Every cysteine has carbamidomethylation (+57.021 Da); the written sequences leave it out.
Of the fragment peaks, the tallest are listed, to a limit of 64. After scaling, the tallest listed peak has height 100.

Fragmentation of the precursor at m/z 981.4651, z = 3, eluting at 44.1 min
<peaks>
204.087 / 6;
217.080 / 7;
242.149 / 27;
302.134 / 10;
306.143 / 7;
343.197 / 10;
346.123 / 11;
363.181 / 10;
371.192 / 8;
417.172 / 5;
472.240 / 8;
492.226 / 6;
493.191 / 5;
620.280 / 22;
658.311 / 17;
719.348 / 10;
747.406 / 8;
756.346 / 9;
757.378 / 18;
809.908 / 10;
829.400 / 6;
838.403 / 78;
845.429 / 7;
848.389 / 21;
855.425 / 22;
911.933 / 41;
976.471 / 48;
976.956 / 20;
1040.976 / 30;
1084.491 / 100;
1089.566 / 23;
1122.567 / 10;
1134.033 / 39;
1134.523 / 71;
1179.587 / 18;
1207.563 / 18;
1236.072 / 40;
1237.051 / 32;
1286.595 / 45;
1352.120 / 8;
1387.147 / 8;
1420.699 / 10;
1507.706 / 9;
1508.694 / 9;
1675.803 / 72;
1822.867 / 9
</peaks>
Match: GLAETGFVSEEFPASSEDIKEVQEGMR
Estimated probability: 99%
PTMs: none
Mass error: +2.8 ppm
Intensity explained: 70%
Bond coverage: 16 of 26
From protein: BSD domain-containing protein (NEZAVI_LOCUS10835, A0A9P0HH41)
Species: Nezara viridula
Residues the ladder does not order: G1-A3, P13-A14, S15-D18, I19-K20, G25-R27
Peak annotations:
363.181 → y3
492.226 → y4
620.280 → y5
719.348 → y6
848.389 → y7
1089.566 → y9
1507.706 → y13
1675.803 → y15
838.403 → y15^2+
1822.867 → y16
911.933 → y16^2+
1040.976 → y18^2+
1084.491 → y19^2+
1134.033 → y20^2+
1207.563 → y21^2+
1236.072 → y22^2+
1286.595 → y23^2+
242.149 → b3
371.192 → b4
472.240 → b5
302.134 → y5-NH3^2+
829.400 → y15-H2O^2+
658.311 → b7-H2O
757.378 → b8-H2O
343.197 → a4
217.080 → int SE
306.143 → int TGF
346.123 → int SEE
493.191 → int SEEF

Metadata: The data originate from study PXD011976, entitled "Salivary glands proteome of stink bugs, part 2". In terms of species, the sample is from Nezara viridula. The sample: material: salivary glands; sex and stage: mature female; extract: soluble protein extract, trypsin digest. Digested with trypsin. Instrument used: Q Exactive Plus.